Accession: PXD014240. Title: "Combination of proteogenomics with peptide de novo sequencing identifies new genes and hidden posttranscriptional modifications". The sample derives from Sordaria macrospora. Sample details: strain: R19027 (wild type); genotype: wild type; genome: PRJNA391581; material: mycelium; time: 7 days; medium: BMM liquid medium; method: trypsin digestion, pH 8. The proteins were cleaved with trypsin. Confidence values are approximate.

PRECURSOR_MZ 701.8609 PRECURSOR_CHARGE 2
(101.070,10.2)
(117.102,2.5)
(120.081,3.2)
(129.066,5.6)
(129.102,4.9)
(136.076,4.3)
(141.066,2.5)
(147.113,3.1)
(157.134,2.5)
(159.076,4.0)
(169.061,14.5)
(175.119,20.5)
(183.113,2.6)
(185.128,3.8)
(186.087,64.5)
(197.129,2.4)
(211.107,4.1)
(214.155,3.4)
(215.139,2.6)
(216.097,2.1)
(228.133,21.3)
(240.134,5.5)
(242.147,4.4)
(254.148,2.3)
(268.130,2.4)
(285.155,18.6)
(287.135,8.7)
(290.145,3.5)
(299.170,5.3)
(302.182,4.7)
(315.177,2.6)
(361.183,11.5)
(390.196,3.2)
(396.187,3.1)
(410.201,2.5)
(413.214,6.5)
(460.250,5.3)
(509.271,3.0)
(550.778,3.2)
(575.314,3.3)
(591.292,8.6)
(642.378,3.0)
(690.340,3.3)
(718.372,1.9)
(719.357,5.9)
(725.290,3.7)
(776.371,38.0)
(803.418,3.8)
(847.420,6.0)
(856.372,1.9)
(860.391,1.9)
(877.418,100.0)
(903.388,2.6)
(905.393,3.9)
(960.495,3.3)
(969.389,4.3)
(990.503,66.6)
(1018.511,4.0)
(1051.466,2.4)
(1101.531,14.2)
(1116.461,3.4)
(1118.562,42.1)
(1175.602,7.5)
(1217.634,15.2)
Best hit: GQVQITGQMVADR
Posterior probability: 0.99
Other candidates: none close
Error: +2.7 ppm; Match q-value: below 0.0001; From protein: Cellular morphogenesis protein (SMACR_00426, A0A8S8ZSJ4); Species: Sordaria macrospora
Fragment ions:
(101.070,10.2) "Q immonium"
(117.102,2.5) "none"
(120.081,3.2) "none"
(129.066,5.6) "none"
(129.102,4.9) "none"
(136.076,4.3) "none"
(141.066,2.5) "TG-H2O internal"
(147.113,3.1) "none"
(157.134,2.5) "none"
(159.076,4.0) "TG internal"
(169.061,14.5) "b2-NH3"
(175.119,20.5) "y1"
(183.113,2.6) "none"
(185.128,3.8) "none"
(186.087,64.5) "b2"
(197.129,2.4) "IT-H2O internal"
(211.107,4.1) "none"
(214.155,3.4) "QI-CO internal"
(215.139,2.6) "IT internal"
(216.097,2.1) "none"
(228.133,21.3) "QV internal"
(240.134,5.5) "none"
(242.147,4.4) "QI internal"
(254.148,2.3) "none"
(268.130,2.4) "b3-NH3"
(285.155,18.6) "b3"
(287.135,8.7) "TGQ internal"
(290.145,3.5) "y2"
(299.170,5.3) "none"
(302.182,4.7) "none"
(315.177,2.6) "none"
(361.183,11.5) "y3"
(390.196,3.2) "none"
(396.187,3.1) "b4-NH3"
(410.201,2.5) "none"
(413.214,6.5) "b4"
(460.250,5.3) "y4"
(509.271,3.0) "b5-NH3"
(550.778,3.2) "y10-H2O²⁺"
(575.314,3.3) "none"
(591.292,8.6) "y5"
(642.378,3.0) "none"
(690.340,3.3) "none"
(718.372,1.9) "none"
(719.357,5.9) "y6"
(725.290,3.7) "none"
(776.371,38.0) "y7"
(803.418,3.8) "none"
(847.420,6.0) "none"
(856.372,1.9) "none"
(860.391,1.9) "y8-NH3"
(877.418,100.0) "y8"
(903.388,2.6) "none"
(905.393,3.9) "none"
(960.495,3.3) "none"
(969.389,4.3) "none"
(990.503,66.6) "y9"
(1018.511,4.0) "none"
(1051.466,2.4) "none"
(1101.531,14.2) "y10-NH3"
(1116.461,3.4) "none"
(1118.562,42.1) "y10"
(1175.602,7.5) "none"
(1217.634,15.2) "y11"